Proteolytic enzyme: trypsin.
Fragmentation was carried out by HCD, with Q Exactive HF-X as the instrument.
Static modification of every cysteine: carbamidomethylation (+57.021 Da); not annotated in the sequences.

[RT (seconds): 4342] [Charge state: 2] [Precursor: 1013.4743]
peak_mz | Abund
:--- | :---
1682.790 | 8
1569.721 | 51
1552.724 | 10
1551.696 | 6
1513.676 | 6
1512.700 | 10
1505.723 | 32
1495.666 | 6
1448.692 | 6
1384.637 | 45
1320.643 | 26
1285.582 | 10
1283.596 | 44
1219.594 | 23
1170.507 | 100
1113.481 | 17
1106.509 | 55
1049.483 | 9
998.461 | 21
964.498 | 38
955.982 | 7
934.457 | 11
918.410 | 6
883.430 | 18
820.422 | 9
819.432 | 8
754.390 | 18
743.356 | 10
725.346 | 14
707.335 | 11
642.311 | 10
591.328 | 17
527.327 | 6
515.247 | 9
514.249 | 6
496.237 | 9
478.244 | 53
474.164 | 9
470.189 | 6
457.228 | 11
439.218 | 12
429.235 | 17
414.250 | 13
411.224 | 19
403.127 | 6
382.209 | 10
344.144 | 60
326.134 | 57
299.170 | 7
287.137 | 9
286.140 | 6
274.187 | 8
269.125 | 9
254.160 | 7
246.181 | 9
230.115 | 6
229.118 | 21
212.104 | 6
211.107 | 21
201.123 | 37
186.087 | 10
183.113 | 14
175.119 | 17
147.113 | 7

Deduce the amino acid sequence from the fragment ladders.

With m/z 1013.4743 and charge 2+, the precursor has a neutral mass of 2024.934 Da.

The y series is read from the C-terminus and starts from water plus a proton (19.018):
y1 175.119: +156.101 = R
y2 274.187: +99.068 = V
y4 478.244: +204.057 = possibly G + M(+15.99) (order not shown)
y5 591.328: +113.084 = L/I
y6 754.390: +163.062 = Y
y7 883.430: +129.040 = E
y8 998.461: +115.031 = D
y9 1113.481: +115.020 = D
y10 1170.507: +57.026 = G
y11 1283.596: +113.089 = L/I
y12 1384.637: +101.041 = T
y13 1512.700: +128.063 = Q
y14 1569.721: +57.021 = G
y15 1682.790: +113.069 = L/I
Taking the last y ion from MH+ leaves 343.15 = an unassigned stretch

The b-ion series, read from the N-terminus, with a start of 1.007 (one proton):
b2 229.118: +228.111 = possibly D + L/I, or E + V, or M + P (order not shown)
b3 344.144: +115.026 = D
b4 457.228: +113.084 = L/I
b5 514.249: +57.021 = G
b6 642.311: +128.062 = Q
b7 743.356: +101.045 = T

Result: (228.111 Da)DLGQTLGDDEYL(204.057 Da)VR, incomplete where a mass is shown. Mass does not tell L from I, so L stands for either.

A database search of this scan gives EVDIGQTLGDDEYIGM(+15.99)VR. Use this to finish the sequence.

- EV: calculated 228.111, observed 228.111
- GM(+15.99): calculated 204.057, observed 204.057
Whole peptide: calculated 2024.936 Da, measured 2024.934.

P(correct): 99%
Fragment ions: y1 175.119 | int GQ 186.087 | a2 201.123 | b2-H2O 211.107 | int QT-H2O 212.104 | b2 229.118 | int QT 230.115 | int GQT-H2O 269.125 | y2 274.187 | int DIG 286.140 | int GQT 287.137 | int IGQ 299.170 | b3-H2O 326.134 | b3 344.144 | a4 429.235 | b4-H2O 439.218 | b4 457.228 | y4 478.244 | b5-H2O 496.237 | b5 514.249 | y5-CH4SO 527.327 | y5 591.328 | b6 642.311 | b7-H2O 725.346 | b7 743.356 | y6 754.390 | y7-CH4SO 819.432 | y7 883.430 | y8-CH4SO 934.457 | y8 998.461 | y9-CH4SO 1049.483 | y10-CH4SO 1106.509 | y9 1113.481 | y10 1170.507 | y11-CH4SO 1219.594 | y11 1283.596 | y12-CH4SO 1320.643 | y12 1384.637 | y13-CH4SO 1448.692 | y13-NH3 1495.666 | y14-CH4SO 1505.723 | y13 1512.700 | y14-H2O 1551.696 | y14 1569.721 | y15 1682.790